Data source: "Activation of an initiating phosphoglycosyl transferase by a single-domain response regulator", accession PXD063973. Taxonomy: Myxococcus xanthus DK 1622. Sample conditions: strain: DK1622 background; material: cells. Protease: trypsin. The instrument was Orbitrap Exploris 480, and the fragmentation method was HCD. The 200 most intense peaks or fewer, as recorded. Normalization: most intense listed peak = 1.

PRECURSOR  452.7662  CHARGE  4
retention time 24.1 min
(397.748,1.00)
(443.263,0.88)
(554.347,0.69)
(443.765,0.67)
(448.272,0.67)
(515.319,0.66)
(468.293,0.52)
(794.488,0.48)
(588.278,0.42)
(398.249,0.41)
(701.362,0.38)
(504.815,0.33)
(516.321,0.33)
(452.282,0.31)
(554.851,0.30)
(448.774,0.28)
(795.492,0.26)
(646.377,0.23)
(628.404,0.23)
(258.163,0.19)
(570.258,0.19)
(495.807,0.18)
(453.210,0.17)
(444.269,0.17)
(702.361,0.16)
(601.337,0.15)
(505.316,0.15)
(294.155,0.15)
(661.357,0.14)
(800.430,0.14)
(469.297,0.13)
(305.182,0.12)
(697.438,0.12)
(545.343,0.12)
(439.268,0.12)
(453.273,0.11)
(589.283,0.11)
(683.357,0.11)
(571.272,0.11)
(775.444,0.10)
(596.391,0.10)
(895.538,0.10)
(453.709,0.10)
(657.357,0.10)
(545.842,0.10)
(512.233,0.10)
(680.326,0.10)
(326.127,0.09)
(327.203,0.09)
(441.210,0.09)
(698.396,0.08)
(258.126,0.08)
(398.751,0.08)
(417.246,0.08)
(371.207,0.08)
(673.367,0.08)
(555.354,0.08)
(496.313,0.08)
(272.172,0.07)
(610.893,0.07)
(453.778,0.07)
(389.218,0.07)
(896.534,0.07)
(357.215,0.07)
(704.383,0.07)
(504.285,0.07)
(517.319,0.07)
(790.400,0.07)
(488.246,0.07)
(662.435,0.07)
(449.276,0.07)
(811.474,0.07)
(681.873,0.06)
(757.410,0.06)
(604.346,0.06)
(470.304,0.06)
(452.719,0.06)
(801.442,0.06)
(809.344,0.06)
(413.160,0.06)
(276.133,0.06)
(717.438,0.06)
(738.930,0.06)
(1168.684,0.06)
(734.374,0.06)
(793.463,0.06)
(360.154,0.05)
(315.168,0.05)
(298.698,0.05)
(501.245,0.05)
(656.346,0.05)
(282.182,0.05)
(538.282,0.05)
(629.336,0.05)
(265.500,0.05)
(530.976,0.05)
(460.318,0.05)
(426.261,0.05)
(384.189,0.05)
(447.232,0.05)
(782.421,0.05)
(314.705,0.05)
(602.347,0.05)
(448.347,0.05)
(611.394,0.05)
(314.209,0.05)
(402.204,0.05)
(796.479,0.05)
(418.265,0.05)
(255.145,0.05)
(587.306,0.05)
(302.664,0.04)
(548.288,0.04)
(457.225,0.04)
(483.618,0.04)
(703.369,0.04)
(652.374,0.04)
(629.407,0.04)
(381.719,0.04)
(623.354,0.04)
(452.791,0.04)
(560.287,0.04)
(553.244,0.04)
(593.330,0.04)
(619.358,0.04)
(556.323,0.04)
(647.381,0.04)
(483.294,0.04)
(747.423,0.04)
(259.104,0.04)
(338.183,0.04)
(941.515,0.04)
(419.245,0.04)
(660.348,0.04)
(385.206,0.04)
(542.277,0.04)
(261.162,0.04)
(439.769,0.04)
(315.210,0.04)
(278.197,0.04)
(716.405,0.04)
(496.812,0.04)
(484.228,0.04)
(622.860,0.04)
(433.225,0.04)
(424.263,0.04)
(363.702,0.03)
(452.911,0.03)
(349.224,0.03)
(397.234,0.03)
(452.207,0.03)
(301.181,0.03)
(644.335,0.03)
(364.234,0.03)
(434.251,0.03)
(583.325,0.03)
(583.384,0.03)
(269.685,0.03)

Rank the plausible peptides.
* KGEWSIVLTPTKPVPR: firm, 99%

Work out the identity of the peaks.
255.145 → y2-17
265.500 → y7^3+
272.172 → y2
298.698 → y5^2+
314.209 → VLT internal
315.168 → b3
327.203 → PTK internal
349.224 → y6^2+
397.748 → y7^2+
398.249 → y7^2+ iso1
398.751 → y7^2+ iso2
439.268 → y8-18^2+
439.769 → y8-18^2+ iso1
448.272 → y8^2+
448.774 → y8^2+ iso1
449.276 → y8^2+ iso2
468.293 → y4
469.297 → y4 iso1
470.304 → y4 iso2
495.807 → y9-18^2+
496.313 → y9-18^2+ iso1
496.812 → y9-18^2+ iso2
501.245 → b4
504.815 → y9^2+
505.316 → y9^2+ iso1
545.343 → y10-18^2+
545.842 → y10-18^2+ iso1
554.347 → y10^2+
554.851 → y10^2+ iso1
555.354 → y10^2+ iso2
560.287 → a5
588.278 → b5
589.283 → b5 iso1
596.391 → y5
610.893 → y11^2+
611.394 → y11^2+ iso1
673.367 → a6
683.357 → b6-18
697.438 → y6
701.362 → b6
702.361 → b6 iso1
703.369 → b6 iso2
738.930 → y13-17^2+
782.421 → b7-18
794.488 → y7
795.492 → y7 iso1
800.430 → b7
895.538 → y8
896.534 → y8 iso1
Probably mixed in: QFLPLASK (2+, m/z 452.27): b2 276.133, y3 305.182, b3 389.218, y4 418.265, y5 515.319, y6 628.404